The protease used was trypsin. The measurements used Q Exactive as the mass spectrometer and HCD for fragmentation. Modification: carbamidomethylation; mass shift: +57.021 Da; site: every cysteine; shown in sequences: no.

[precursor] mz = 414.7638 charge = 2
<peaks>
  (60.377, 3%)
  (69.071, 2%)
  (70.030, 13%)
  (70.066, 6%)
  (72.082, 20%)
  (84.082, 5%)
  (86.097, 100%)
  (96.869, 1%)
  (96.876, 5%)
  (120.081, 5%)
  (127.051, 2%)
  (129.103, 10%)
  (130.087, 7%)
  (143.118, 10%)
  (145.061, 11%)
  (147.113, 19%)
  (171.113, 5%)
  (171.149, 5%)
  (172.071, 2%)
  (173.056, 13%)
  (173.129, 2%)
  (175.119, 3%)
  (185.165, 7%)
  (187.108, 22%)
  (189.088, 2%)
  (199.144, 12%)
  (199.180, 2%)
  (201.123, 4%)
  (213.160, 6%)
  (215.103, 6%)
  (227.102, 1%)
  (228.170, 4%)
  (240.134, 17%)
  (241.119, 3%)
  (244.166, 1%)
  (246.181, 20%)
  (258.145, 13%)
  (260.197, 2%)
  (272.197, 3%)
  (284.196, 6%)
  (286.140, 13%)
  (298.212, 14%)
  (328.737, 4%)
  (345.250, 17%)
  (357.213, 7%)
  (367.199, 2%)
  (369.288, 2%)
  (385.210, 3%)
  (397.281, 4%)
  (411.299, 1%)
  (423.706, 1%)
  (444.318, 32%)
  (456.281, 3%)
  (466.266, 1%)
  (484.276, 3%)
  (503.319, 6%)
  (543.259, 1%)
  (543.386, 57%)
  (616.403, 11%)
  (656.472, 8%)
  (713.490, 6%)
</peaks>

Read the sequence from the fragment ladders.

For the precursor at m/z 414.7638 in charge state 2+, the neutral mass is 827.513 Da.

y series, read from the C-terminus, beginning at water plus a proton (19.018):
y1 147.113: +128.095 = K
y2 246.181: +99.068 = V
y3 345.250: +99.069 = V
y4 444.318: +99.068 = V
y5 543.386: +99.068 = V
y6 656.472: +113.086 = L/I
y7 713.490: +57.018 = G
From the end of the y ladder to the whole peptide (MH+): 115.03 = a mass that would fit D

b ions read from the N-terminal end; the starting point is a proton (1.007):
b2 173.056: +172.049 = maybe D + G; order not shown
b3 286.140: +113.084 = L/I
b4 385.210: +99.070 = V
b5 484.276: +99.066 = V
From the final b ion to the whole peptide (MH+ minus water): 326.23 = an unresolved gap

What the steps support is {115.03}GLVVVVK; they leave the rest open. I and L are not distinguished.

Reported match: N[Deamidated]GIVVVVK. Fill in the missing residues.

115.03 = N[Deamidated] (calculated 115.027)
Calculated mass 827.512 Da; observed 827.513 Da.

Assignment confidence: confident
Peak labels: 72.082 (immonium V), 84.082 (immonium K-17), 86.097 (immonium L/I), 129.103 (y1-18), 130.087 (y1-17), 143.118 (int(GI-28)), 145.061 (a2), 147.113 (y1), 171.113 (int(GI)), 171.149 (int(VV-28)), 173.056 (b2), 185.165 (int(IV-28)), 199.144 (int(VV)), 213.160 (int(IV)), 228.170 (y2-18), 246.181 (y2), 258.145 (a3), 272.197 (y5^2), 286.140 (b3), 298.212 (int(VVV)), 328.737 (y6^2), 345.250 (y3), 357.213 (a4), 367.199 (b4-18), 385.210 (b4), 397.281 (int(VVVV)), 411.299 (int(IVVV)), 444.318 (y4), 456.281 (a5), 466.266 (b5-18), 484.276 (b5), 543.386 (y5), 656.472 (y6), 713.490 (y7)